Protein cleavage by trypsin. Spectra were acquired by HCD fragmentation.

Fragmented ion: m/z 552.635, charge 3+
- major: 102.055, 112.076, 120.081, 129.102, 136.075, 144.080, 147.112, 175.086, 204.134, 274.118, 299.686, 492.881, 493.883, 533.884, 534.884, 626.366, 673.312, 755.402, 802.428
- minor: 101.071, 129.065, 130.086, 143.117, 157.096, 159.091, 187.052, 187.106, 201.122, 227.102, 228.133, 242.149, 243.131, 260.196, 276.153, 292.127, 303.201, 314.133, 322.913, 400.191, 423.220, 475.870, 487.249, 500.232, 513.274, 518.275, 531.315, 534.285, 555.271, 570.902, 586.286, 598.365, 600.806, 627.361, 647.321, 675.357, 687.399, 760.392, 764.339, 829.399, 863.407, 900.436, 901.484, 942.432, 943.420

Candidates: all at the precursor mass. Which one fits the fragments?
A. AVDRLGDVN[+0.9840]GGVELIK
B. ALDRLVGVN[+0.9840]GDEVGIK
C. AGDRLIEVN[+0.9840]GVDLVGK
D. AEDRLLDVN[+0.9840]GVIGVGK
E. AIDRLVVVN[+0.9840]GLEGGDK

C: AGDRLIEVN[+0.9840]GVDLVGK. How many b and y ions does each candidate match? 3 for A, 3 for B, 12 for C, 4 for D and 2 for E.

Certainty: 0.99
What each peak is: y1 +K 147.11 | y2 +G 204.13 | y3 +V 303.20 | y5 +DL 531.32 | y7 +GV 687.40 | y8 +N[+0.9840] 802.43 | y9 +V 901.48 | b2 +AG 129.07 | b4 +DR 400.19 | b5 +L 513.27 | b6 +I 626.37 | b7 +E 755.40 | y1-18 129.10 | y1-17 130.09 | y2-17 187.11 | a2 101.07 | a6 598.37 | imm. E 102.06